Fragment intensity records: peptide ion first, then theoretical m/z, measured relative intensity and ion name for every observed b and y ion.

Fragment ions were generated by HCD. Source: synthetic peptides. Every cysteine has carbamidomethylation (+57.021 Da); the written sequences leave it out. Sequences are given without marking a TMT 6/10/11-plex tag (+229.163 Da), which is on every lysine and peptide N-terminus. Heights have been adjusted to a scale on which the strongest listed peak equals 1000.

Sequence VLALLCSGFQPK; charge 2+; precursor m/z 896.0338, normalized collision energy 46
329.239|910 "b1"
376.276|230 "y1"
442.323|840 "b2"
473.328|700 "y2"
513.360|1000 "b3"
601.387|20 "y3"
626.444|440 "b4"
739.528|140 "b5"
805.477|20 "y5"
892.509|20 "y6"
899.559|30 "b6"
986.591|10 "b7"
1043.612|20 "b8"
1052.540|10 "y7"

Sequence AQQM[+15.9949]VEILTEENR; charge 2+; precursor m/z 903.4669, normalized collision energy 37
175.119|708 "y1"
289.162|1000 "y2"
301.207|1000 "b1"
418.204|494 "y3"
429.266|955 "b2"
547.247|180 "y4"
557.324|764 "b3"
648.295|292 "y5"
704.360|180 "b4"
761.379|315 "y6"
803.428|90 "b5"
874.463|517 "y7"
932.471|292 "b6"
1003.505|371 "y8"
1045.555|124 "b7"
1102.574|416 "y9"

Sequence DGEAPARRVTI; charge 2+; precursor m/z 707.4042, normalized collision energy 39
132.102|30 "y1"
233.150|80 "y2"
345.197|480 "b1"
402.219|100 "b2"
406.759|20 "y7++"
442.277|290 "y8++"
463.748|70 "b7++"
488.319|180 "y4"
531.261|510 "b3"
535.309|1000 "y10++"
541.799|160 "b8++"
591.333|60 "b9++"
602.298|420 "b4"
641.857|420 "b10++"
644.420|30 "y5"
770.388|50 "b6"
812.510|60 "y7"
883.547|110 "y8"
926.489|50 "b7"
1012.590|10 "y9"
1069.611|100 "y10"

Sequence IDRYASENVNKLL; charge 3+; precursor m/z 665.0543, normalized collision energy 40
132.102|50 "y1"
245.186|70 "y2"
307.695|410 "b3++"
343.254|300 "b1"
389.226|50 "b4++"
424.745|90 "b5++"
458.281|620 "b2"
468.261|130 "b6++"
532.782|590 "b7++"
589.804|1000 "b8++"
602.444|470 "y3"
614.382|160 "b3"
639.338|270 "b9++"
696.359|520 "b10++"
716.487|820 "y4"
768.441|170 "y11++"
815.555|240 "y5"
825.954|70 "y12++"
848.483|60 "b5"
929.598|220 "y6"
935.515|50 "b6"
1064.557|170 "b7"
1145.673|100 "y8"
1178.600|310 "b8"
1216.710|50 "y9"
1277.669|60 "b9"
1379.773|80 "y10"
1391.712|220 "b10"

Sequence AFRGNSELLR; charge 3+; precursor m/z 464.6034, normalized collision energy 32
175.119|760 "y1"
288.203|120 "y2"
301.207|110 "b1"
302.692|180 "b3++"
309.184|10 "y5++"
331.203|20 "b4++"
388.224|60 "b5++"
401.287|370 "y3"
431.740|90 "b6++"
448.276|180 "b2"
472.767|10 "y8++"
496.262|1000 "b7++"
530.330|170 "y4"
546.301|70 "y9++"
552.804|980 "b8++"
609.346|580 "b9++"
661.398|20 "b4"
731.405|60 "y6"
788.426|200 "y7"
991.516|60 "b7"
1104.600|70 "b8"

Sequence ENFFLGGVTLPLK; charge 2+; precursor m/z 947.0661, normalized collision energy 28
359.213|140 "b1"
376.276|280 "y1"
473.256|120 "b2"
489.360|20 "y2"
586.413|1000 "y3"
620.324|220 "b3"
699.497|140 "y4"
767.393|350 "b4"
800.544|230 "y5"
880.477|360 "b5"
899.613|50 "y6"
937.498|140 "b6"
956.634|120 "y7"
994.520|150 "b7"
1013.656|400 "y8"
1093.588|260 "b8"
1126.740|200 "y9"
1194.636|240 "b9"
1273.808|120 "y10"
1307.720|360 "b10"
1420.877|50 "y11"
1517.857|90 "b12"
1534.919|80 "y12"

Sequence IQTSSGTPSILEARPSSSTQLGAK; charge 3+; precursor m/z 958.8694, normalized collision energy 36
343.254|808 "b1"
376.276|692 "y1"
447.313|192 "y2"
471.313|461 "b2"
504.334|385 "y3"
572.361|192 "b3"
617.418|154 "y4"
659.393|192 "b4"
680.891|115 "y11++"
716.409|1000 "y12++"
746.425|231 "b5"
780.931|115 "y13++"
803.446|154 "b6"
835.967|269 "b14++"
837.473|154 "y14++"
904.494|577 "b7"
933.557|77 "y7"
986.057|461 "y17++"
1001.547|77 "b8"
1065.092|154 "y19++"
1065.566|154 "b19++"
1088.578|154 "b9"
1108.608|231 "y20++"
1129.595|115 "b20++"
1152.124|346 "y21++"
1186.137|77 "b21++"
1202.648|423 "y22++"
1204.673|615 "y10"
1214.648|192 "b22++"
1250.166|115 "b23++"
1266.677|692 "y23++"
1443.789|154 "b12"

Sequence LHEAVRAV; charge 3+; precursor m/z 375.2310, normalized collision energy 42
118.086|33 "y1"
189.123|33 "y2"
240.660|131 "b2++"
305.182|115 "b3++"
340.700|66 "b4++"
343.254|1000 "b1"
345.224|213 "y3"
444.293|131 "y4"
480.313|213 "b2"
515.330|246 "y5"
609.356|33 "b3"
644.373|115 "y6"

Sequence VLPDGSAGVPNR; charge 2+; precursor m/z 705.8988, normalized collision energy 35
175.119|170 "y1"
329.239|943 "b1"
386.215|189 "y3"
442.323|660 "b2"
613.342|57 "y6"
654.402|377 "b4"
757.395|1000 "y8"
869.493|38 "b7"
872.422|189 "y9"
926.514|189 "b8"
969.475|830 "y10"
1025.583|189 "b9"
1082.559|340 "y11"

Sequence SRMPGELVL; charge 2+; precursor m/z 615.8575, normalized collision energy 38
132.102|50 "y1"
231.170|120 "y2"
317.202|10 "b1"
344.254|10 "y3"
351.202|10 "b4++"
444.234|1000 "b6++"
473.303|100 "b2"
500.776|630 "b7++"
550.310|360 "b8++"
604.344|30 "b3"
627.371|30 "y6"
758.412|20 "y7"
887.461|260 "b6"
914.513|20 "y8"
1000.545|160 "b7"
1099.613|10 "b8"

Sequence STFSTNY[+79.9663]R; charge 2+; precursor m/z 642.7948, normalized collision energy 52
175.119|1000 "y1"
317.202|730 "b1"
418.149|210 "y2"
418.250|990 "b2"
532.192|90 "y3"
565.318|370 "b3"
633.239|60 "y4"
652.350|230 "b4"
720.271|80 "y5"
753.398|40 "b5"

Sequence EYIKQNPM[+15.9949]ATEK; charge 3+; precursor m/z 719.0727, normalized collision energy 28
359.213|110 "b1"
376.276|130 "y1"
461.249|300 "y6++"
496.813|110 "b4++"
505.318|90 "y2"
518.271|20 "y7++"
522.276|50 "b2"
560.842|230 "b5++"
606.366|150 "y3"
617.863|1000 "b6++"
635.360|50 "b3"
666.390|80 "b7++"
677.403|190 "y4"
739.908|160 "b8++"
760.929|70 "y9++"
775.426|70 "b9++"
817.471|30 "y10++"
824.439|20 "y5"
825.950|30 "b10++"
890.471|50 "b11++"
899.003|80 "y11++"
921.491|170 "y6"
1035.534|30 "y7"
1234.720|90 "b6"

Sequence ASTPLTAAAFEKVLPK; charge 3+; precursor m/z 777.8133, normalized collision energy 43
301.207|290 "b1"
376.276|370 "y1"
388.239|330 "b2"
473.328|1000 "y2"
489.287|430 "b3"
521.873|110 "y5++"
586.413|210 "y3"
659.929|30 "y7++"
685.481|60 "y4"
695.447|40 "y8++"
699.424|150 "b5"
730.966|20 "y9++"
766.484|20 "y10++"
800.472|100 "b6"
817.008|30 "y11++"
823.980|130 "b12++"
871.509|80 "b7"
873.514|70 "b13++"
922.076|50 "y13++"
930.056|30 "b14++"
942.546|100 "b8"
1013.583|60 "b9"
1042.739|30 "y5"
1289.694|30 "b11"
1389.887|20 "y8"
1460.924|10 "y9"